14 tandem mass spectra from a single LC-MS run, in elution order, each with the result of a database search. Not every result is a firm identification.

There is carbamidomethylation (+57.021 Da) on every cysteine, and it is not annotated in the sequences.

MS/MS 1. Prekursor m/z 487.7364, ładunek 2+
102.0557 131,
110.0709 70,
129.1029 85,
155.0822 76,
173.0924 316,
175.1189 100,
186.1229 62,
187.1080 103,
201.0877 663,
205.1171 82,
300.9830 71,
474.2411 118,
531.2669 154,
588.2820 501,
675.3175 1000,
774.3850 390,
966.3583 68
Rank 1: AEVSGGGGGGAR
Posterior probability: 0.99
PTMs: none; Backbone bonds with an ion: 6 of 11
Annotation:
102.0557 131 "imm E",
110.0709 70 "?",
129.1029 85 "?",
155.0822 76 "?",
173.0924 316 "a2",
175.1189 100 "y1",
186.1229 62 "?",
187.1080 103 "int. VS",
201.0877 663 "b2",
205.1171 82 "?",
300.9830 71 "?",
474.2411 118 "y6",
531.2669 154 "y7",
588.2820 501 "y8",
675.3175 1000 "y9",
774.3850 390 "y10",
966.3583 68 "?"

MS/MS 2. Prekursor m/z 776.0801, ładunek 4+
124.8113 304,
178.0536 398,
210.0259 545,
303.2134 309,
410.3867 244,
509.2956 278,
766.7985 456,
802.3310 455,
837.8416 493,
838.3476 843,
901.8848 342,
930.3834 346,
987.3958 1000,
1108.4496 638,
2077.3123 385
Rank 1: VTCASAPAQGGGAGGGGAAASDAGDAAHCDDDRK
Posterior probability: 0.60
Alternatives: something unlisted (confidence 0.40)
Annotation:
124.8113 304 "?",
178.0536 398 "?",
210.0259 545 "?",
303.2134 309 "y2",
410.3867 244 "?",
509.2956 278 "?",
766.7985 456 "y14(2+)",
802.3310 455 "y15(2+)",
837.8416 493 "y16(2+)",
838.3476 843 "y16(2+)+i",
901.8848 342 "y18(2+)",
930.3834 346 "y19(2+)",
987.3958 1000 "y21(2+)",
1108.4496 638 "y25(2+)",
2077.3123 385 "?"

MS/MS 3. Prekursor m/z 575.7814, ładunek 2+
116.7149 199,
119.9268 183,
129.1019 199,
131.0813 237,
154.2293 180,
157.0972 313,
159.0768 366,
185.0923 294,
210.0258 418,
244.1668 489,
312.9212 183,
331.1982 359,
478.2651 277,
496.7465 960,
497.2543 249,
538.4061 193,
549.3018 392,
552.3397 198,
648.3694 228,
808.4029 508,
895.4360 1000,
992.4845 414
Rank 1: GTPSCVAFSPK
Posterior probability: 0.99
PTMs: only the fixed ones; Backbone bonds with an ion: 8 of 10
Annotation:
116.7149 199 "?",
119.9268 183 "?",
129.1019 199 "y1-H2O",
131.0813 237 "a2",
154.2293 180 "?",
157.0972 313 "int. PS-CO",
159.0768 366 "b2",
185.0923 294 "int. PS",
210.0258 418 "?",
244.1668 489 "y2",
312.9212 183 "?",
331.1982 359 "y3",
478.2651 277 "y4",
496.7465 960 "y9(2+)",
497.2543 249 "?",
538.4061 193 "?",
549.3018 392 "y5",
552.3397 198 "?",
648.3694 228 "y6",
808.4029 508 "y7",
895.4360 1000 "y8",
992.4845 414 "y9"

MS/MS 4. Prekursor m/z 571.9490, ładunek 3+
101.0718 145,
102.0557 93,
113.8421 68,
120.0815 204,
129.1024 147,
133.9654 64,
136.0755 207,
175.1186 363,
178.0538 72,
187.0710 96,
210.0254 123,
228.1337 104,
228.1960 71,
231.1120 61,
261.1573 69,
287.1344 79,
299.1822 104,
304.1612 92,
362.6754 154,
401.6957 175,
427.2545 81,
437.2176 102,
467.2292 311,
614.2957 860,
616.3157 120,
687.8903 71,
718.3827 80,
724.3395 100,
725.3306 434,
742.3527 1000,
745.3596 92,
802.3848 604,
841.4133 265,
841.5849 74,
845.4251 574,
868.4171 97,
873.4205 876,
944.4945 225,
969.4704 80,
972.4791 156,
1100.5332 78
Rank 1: AARPYGEGAVQFYER
Posterior probability: 0.99
PTMs: none; Backbone bonds with an ion: 10 of 14
Annotation:
101.0718 145 "imm Q",
102.0557 93 "imm E",
113.8421 68 "?",
120.0815 204 "imm F",
129.1024 147 "?",
133.9654 64 "?",
136.0755 207 "imm Y",
175.1186 363 "y1",
178.0538 72 "?",
187.0710 96 "int. GE",
210.0254 123 "?",
228.1337 104 "int. VQ",
228.1960 71 "?",
231.1120 61 "?",
261.1573 69 "?",
287.1344 79 "y2-NH3",
299.1822 104 "b3",
304.1612 92 "y2",
362.6754 154 "y5-H2O(2+)",
401.6957 175 "b8(2+)",
427.2545 81 "?",
437.2176 102 "b9(2+)",
467.2292 311 "y3",
614.2957 860 "y4",
616.3157 120 "b6",
687.8903 71 "?",
718.3827 80 "?",
724.3395 100 "y5-H2O",
725.3306 434 "y5-NH3",
742.3527 1000 "y5",
745.3596 92 "b7",
802.3848 604 "b8",
841.4133 265 "y6",
841.5849 74 "?",
845.4251 574 "a9",
868.4171 97 "?",
873.4205 876 "b9",
944.4945 225 "a10",
969.4704 80 "y8",
972.4791 156 "b10",
1100.5332 78 "b11"

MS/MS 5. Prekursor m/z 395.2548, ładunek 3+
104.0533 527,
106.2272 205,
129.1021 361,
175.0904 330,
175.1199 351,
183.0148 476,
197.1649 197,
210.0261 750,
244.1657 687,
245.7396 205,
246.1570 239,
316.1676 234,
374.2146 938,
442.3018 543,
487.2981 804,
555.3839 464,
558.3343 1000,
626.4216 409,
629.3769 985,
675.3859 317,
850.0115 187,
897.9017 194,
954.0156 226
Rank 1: KTVLIAALQAR
Posterior probability: 0.99
PTMs: none; Backbone bonds with an ion: 7 of 10
Annotation:
104.0533 527 "?",
106.2272 205 "?",
129.1021 361 "?",
175.0904 330 "?",
175.1199 351 "y1",
183.0148 476 "?",
197.1649 197 "?",
210.0261 750 "?",
244.1657 687 "?",
245.7396 205 "?",
246.1570 239 "y2",
316.1676 234 "?",
374.2146 938 "y3",
442.3018 543 "b4",
487.2981 804 "y4",
555.3839 464 "b5",
558.3343 1000 "y5",
626.4216 409 "b6",
629.3769 985 "y6",
675.3859 317 "?",
850.0115 187 "?",
897.9017 194 "?",
954.0156 226 "?"

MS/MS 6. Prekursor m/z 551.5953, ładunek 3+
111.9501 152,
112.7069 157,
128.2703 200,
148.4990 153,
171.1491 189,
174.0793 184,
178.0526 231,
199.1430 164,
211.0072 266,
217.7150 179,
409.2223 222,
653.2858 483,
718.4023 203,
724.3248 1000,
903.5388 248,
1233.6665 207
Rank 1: LTQEASDAIADEYAR
Posterior probability: 0.60
Alternatives: something unlisted (confidence 0.40)
Annotation:
111.9501 152 "?",
112.7069 157 "?",
128.2703 200 "?",
148.4990 153 "?",
171.1491 189 "?",
174.0793 184 "?",
178.0526 231 "?",
199.1430 164 "?",
211.0072 266 "?",
217.7150 179 "?",
409.2223 222 "y3",
653.2858 483 "y5",
718.4023 203 "?",
724.3248 1000 "y6",
903.5388 248 "?",
1233.6665 207 "?"

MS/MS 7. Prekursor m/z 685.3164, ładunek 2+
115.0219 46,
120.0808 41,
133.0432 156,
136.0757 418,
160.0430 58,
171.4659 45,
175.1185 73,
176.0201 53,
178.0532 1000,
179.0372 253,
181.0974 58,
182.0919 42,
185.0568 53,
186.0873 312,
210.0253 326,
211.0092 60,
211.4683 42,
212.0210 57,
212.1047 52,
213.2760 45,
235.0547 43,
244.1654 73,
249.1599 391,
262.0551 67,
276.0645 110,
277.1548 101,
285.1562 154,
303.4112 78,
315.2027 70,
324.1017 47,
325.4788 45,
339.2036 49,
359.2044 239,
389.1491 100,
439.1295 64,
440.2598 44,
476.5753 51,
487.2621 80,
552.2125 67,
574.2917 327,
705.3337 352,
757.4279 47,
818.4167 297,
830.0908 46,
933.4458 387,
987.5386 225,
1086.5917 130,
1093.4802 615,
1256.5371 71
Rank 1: LYCDLMSQPSR
Posterior probability: 0.99
PTMs: only the fixed ones; Backbone bonds with an ion: 9 of 10
Annotation:
115.0219 46 "?",
120.0808 41 "?",
133.0432 156 "imm C(cam)",
136.0757 418 "imm Y",
160.0430 58 "?",
171.4659 45 "?",
175.1185 73 "y1",
176.0201 53 "?",
178.0532 1000 "?",
179.0372 253 "?",
181.0974 58 "?",
182.0919 42 "?",
185.0568 53 "?",
186.0873 312 "?",
210.0253 326 "?",
211.0092 60 "?",
211.4683 42 "?",
212.0210 57 "?",
212.1047 52 "?",
213.2760 45 "?",
235.0547 43 "?",
244.1654 73 "?",
249.1599 391 "a2",
262.0551 67 "?",
276.0645 110 "int. CD",
277.1548 101 "b2",
285.1562 154 "?",
303.4112 78 "?",
315.2027 70 "?",
324.1017 47 "int. YC",
325.4788 45 "?",
339.2036 49 "?",
359.2044 239 "y3",
389.1491 100 "int. CDL",
439.1295 64 "int. YCD",
440.2598 44 "?",
476.5753 51 "?",
487.2621 80 "y4",
552.2125 67 "b4",
574.2917 327 "y5",
705.3337 352 "y6",
757.4279 47 "?",
818.4167 297 "y7",
830.0908 46 "?",
933.4458 387 "y8",
987.5386 225 "?",
1086.5917 130 "?",
1093.4802 615 "y9",
1256.5371 71 "y10"

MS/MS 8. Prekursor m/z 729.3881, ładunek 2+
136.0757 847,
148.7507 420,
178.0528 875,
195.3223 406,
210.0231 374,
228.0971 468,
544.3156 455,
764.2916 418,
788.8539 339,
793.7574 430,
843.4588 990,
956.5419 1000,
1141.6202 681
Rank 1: SASAGQLDALQAAVR
Posterior probability: 0.90
PTMs: none; Backbone bonds with an ion: 4 of 14
Annotation:
136.0757 847 "?",
148.7507 420 "?",
178.0528 875 "?",
195.3223 406 "?",
210.0231 374 "?",
228.0971 468 "b3-H2O",
544.3156 455 "y5",
764.2916 418 "?",
788.8539 339 "?",
793.7574 430 "?",
843.4588 990 "y8",
956.5419 1000 "y9",
1141.6202 681 "y11"

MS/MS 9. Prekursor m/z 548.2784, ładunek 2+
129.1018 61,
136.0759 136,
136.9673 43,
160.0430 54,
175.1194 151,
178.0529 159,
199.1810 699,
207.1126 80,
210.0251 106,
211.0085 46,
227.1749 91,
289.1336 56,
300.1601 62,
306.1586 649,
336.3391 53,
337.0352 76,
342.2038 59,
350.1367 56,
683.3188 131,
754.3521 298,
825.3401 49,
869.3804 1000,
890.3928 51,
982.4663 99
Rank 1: LIDAYVDMR
Posterior probability: 0.99
PTMs: none; Backbone bonds with an ion: 6 of 8
Annotation:
129.1018 61 "?",
136.0759 136 "imm Y",
136.9673 43 "?",
160.0430 54 "?",
175.1194 151 "y1",
178.0529 159 "?",
199.1810 699 "a2",
207.1126 80 "?",
210.0251 106 "?",
211.0085 46 "?",
227.1749 91 "b2",
289.1336 56 "y2-NH3",
300.1601 62 "?",
306.1586 649 "y2",
336.3391 53 "?",
337.0352 76 "?",
342.2038 59 "b3",
350.1367 56 "int. DAY",
683.3188 131 "y5",
754.3521 298 "y6",
825.3401 49 "?",
869.3804 1000 "y7",
890.3928 51 "?",
982.4663 99 "y8"

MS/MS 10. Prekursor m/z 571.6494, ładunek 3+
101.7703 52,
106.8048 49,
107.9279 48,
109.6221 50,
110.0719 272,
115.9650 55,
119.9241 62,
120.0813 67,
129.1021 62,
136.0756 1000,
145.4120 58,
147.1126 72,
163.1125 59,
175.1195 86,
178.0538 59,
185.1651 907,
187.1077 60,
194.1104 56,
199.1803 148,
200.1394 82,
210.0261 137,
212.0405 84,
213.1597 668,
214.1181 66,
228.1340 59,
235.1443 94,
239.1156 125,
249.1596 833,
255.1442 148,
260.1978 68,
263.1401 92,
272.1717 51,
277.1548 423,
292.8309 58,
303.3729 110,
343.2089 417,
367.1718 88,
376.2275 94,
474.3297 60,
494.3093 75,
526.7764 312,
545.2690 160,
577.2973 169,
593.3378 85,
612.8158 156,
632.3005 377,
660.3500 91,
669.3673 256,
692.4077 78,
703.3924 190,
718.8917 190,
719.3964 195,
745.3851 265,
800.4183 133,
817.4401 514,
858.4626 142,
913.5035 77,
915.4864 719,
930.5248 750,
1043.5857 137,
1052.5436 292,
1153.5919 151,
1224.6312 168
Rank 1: IYVLATHGLLSSDAPR
Posterior probability: 0.99
PTMs: none; Backbone bonds with an ion: 14 of 15
Annotation:
101.7703 52 "?",
106.8048 49 "?",
107.9279 48 "?",
109.6221 50 "?",
110.0719 272 "imm H",
115.9650 55 "?",
119.9241 62 "?",
120.0813 67 "?",
129.1021 62 "?",
136.0756 1000 "imm Y",
145.4120 58 "?",
147.1126 72 "?",
163.1125 59 "?",
175.1195 86 "y1",
178.0538 59 "?",
185.1651 907 "int. VL-CO",
187.1077 60 "?",
194.1104 56 "?",
199.1803 148 "?",
200.1394 82 "?",
210.0261 137 "?",
212.0405 84 "?",
213.1597 668 "int. VL",
214.1181 66 "?",
228.1340 59 "?",
235.1443 94 "int. YV-CO",
239.1156 125 "int. TH",
249.1596 833 "a2",
255.1442 148 "y2-NH3",
260.1978 68 "?",
263.1401 92 "int. YV",
272.1717 51 "y2",
277.1548 423 "b2",
292.8309 58 "?",
303.3729 110 "?",
343.2089 417 "y3",
367.1718 88 "int. ATHG",
376.2275 94 "b3",
474.3297 60 "?",
494.3093 75 "?",
526.7764 312 "y10(2+)",
545.2690 160 "y5",
577.2973 169 "y11(2+)",
593.3378 85 "?",
612.8158 156 "y12(2+)",
632.3005 377 "y6",
660.3500 91 "y13-H2O(2+)",
669.3673 256 "y13(2+)",
692.4077 78 "?",
703.3924 190 "?",
718.8917 190 "y14(2+)",
719.3964 195 "y14(2+)+i",
745.3851 265 "y7",
800.4183 133 "y15(2+)",
817.4401 514 "?",
858.4626 142 "y8",
913.5035 77 "?",
915.4864 719 "y9",
930.5248 750 "?",
1043.5857 137 "?",
1052.5436 292 "y10",
1153.5919 151 "y11",
1224.6312 168 "y12"

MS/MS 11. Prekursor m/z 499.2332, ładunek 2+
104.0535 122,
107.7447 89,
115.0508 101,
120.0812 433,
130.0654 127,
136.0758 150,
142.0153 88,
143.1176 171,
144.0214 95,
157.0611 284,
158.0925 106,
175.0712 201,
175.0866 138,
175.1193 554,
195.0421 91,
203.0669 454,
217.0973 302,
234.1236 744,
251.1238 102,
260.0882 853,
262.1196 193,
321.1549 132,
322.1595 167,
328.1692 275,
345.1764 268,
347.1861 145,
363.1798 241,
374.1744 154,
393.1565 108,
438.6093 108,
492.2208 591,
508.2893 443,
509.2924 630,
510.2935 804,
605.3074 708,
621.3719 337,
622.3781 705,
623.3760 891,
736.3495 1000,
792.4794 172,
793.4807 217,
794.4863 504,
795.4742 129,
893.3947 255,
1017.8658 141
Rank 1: NFMIEMGR
Posterior probability: 0.99
PTMs: none; Backbone bonds with an ion: 5 of 7
Annotation:
104.0535 122 "imm M",
107.7447 89 "?",
115.0508 101 "?",
120.0812 433 "imm F",
130.0654 127 "?",
136.0758 150 "?",
142.0153 88 "?",
143.1176 171 "?",
144.0214 95 "?",
157.0611 284 "?",
158.0925 106 "y1-NH3",
175.0712 201 "?",
175.0866 138 "?",
175.1193 554 "y1",
195.0421 91 "?",
203.0669 454 "?",
217.0973 302 "?",
234.1236 744 "a2",
251.1238 102 "?",
260.0882 853 "?",
262.1196 193 "b2",
321.1549 132 "?",
322.1595 167 "?",
328.1692 275 "?",
345.1764 268 "?",
347.1861 145 "?",
363.1798 241 "y3",
374.1744 154 "int. MIE",
393.1565 108 "b3",
438.6093 108 "?",
492.2208 591 "y4",
508.2893 443 "?",
509.2924 630 "?",
510.2935 804 "?",
605.3074 708 "y5",
621.3719 337 "?",
622.3781 705 "?",
623.3760 891 "?",
736.3495 1000 "y6",
792.4794 172 "?",
793.4807 217 "?",
794.4863 504 "?",
795.4742 129 "?",
893.3947 255 "?",
1017.8658 141 "?"

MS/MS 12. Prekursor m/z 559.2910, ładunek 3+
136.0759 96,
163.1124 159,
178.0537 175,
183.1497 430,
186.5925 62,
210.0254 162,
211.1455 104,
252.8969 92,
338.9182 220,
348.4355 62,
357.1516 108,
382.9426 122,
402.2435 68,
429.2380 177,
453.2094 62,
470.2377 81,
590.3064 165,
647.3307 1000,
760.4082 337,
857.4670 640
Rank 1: NGGQIYSVPIGGMVQR
Posterior probability: 0.90
PTMs: none; Backbone bonds with an ion: 7 of 15
Annotation:
136.0759 96 "imm Y",
163.1124 159 "?",
178.0537 175 "?",
183.1497 430 "int. PI-CO",
186.5925 62 "?",
210.0254 162 "?",
211.1455 104 "int. PI",
252.8969 92 "?",
338.9182 220 "?",
348.4355 62 "?",
357.1516 108 "b4",
382.9426 122 "?",
402.2435 68 "y3",
429.2380 177 "y8(2+)",
453.2094 62 "b5-NH3",
470.2377 81 "b5",
590.3064 165 "y5",
647.3307 1000 "y6",
760.4082 337 "y7",
857.4670 640 "y8"

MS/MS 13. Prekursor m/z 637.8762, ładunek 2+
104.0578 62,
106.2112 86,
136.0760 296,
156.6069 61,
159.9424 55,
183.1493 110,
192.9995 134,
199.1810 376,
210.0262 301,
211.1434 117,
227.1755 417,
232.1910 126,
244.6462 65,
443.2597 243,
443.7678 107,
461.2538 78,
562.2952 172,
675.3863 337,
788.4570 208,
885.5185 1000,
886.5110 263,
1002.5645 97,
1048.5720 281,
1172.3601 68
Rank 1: ILYPLLTNTAR
Posterior probability: 0.99
PTMs: none; Backbone bonds with an ion: 6 of 10
Annotation:
104.0578 62 "?",
106.2112 86 "?",
136.0760 296 "imm Y",
156.6069 61 "?",
159.9424 55 "?",
183.1493 110 "int. PL-CO",
192.9995 134 "?",
199.1810 376 "a2",
210.0262 301 "?",
211.1434 117 "int. PL",
227.1755 417 "b2",
232.1910 126 "?",
244.6462 65 "?",
443.2597 243 "y8(2+)",
443.7678 107 "?",
461.2538 78 "y4",
562.2952 172 "y5",
675.3863 337 "y6",
788.4570 208 "y7",
885.5185 1000 "y8",
886.5110 263 "?",
1002.5645 97 "?",
1048.5720 281 "y9",
1172.3601 68 "?"

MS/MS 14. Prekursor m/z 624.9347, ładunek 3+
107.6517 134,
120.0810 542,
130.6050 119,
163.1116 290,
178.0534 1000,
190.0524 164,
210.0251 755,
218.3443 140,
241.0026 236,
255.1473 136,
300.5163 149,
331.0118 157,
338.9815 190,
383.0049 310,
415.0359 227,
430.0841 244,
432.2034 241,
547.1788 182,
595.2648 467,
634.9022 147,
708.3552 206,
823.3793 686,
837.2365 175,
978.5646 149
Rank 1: [Acetyl]-M[Oxidation]QNDAGEFVDLYCPR
Posterior probability: 0.90
PTMs: acetylation on the N-terminus and oxidation on M1; Backbone bonds with an ion: 6 of 14
Annotation:
107.6517 134 "?",
120.0810 542 "imm F",
130.6050 119 "?",
163.1116 290 "?",
178.0534 1000 "?",
190.0524 164 "b1",
210.0251 755 "?",
218.3443 140 "?",
241.0026 236 "?",
255.1473 136 "y2-NH3",
300.5163 149 "?",
331.0118 157 "?",
338.9815 190 "?",
383.0049 310 "?",
415.0359 227 "?",
430.0841 244 "?",
432.2034 241 "y3",
547.1788 182 "b4",
595.2648 467 "y4",
634.9022 147 "?",
708.3552 206 "y5",
823.3793 686 "y6",
837.2365 175 "?",
978.5646 149 "?"

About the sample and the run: Proteins were cut into peptides with trypsin. The mass spectrometer used was Q Exactive, with HCD as the fragmentation method.